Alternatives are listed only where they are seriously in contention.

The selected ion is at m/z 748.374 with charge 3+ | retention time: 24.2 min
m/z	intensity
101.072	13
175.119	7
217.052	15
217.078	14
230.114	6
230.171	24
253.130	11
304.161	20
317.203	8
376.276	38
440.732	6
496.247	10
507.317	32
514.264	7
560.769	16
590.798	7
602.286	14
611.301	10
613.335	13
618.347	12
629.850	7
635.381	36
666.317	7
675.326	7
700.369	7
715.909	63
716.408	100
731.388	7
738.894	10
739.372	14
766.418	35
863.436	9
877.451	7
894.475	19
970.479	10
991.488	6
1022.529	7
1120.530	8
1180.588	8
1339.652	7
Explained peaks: y1 376.276, y2 507.317, y3 635.381, y4 766.418, y5 894.475, y6 1022.529, b2 514.264, b3 613.335, b4 700.369, b5 863.436, b6 991.488, b6(2+) 496.247, b7 1120.530, b7(2+) 560.769, b9(2+) 675.326, y3-NH3 618.347, y5-NH3 877.451, b8-H2O(2+) 602.286, b9-H2O(2+) 666.317, TQ internal 230.114, Q immonium 101.072, cleaved tag 230.171
Leading candidate: [+229.1629]-M[+15.9949]HVSYQETQQMQMK[+229.1629]
Estimated confidence: almost certain, 99%
Other candidates: none
Calculated monoisotopic mass: 2242.0950 Da | Intensity explained: 51% | Bonds covered: 12 of 13 | From protein: Kinectin 1 (Ktn1, A0A8I6A4W2) | Position in protein: 396-409 | Neutral mass: 2242.100 Da | Order taken from the database: M1-H2

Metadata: Organism: Rattus norvegicus. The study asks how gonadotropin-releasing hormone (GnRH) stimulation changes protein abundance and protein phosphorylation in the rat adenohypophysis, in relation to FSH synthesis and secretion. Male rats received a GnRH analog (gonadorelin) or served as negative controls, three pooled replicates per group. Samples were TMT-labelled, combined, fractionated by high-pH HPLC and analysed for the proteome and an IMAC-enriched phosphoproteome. Sample conditions: material: adenohypophysis; multiplexed conditions: negative control and GnRH (gonadorelin) treated. The sample was digested using trypsin. Peptides were fragmented with HCD and the spectra were recorded on Q Exactive HF.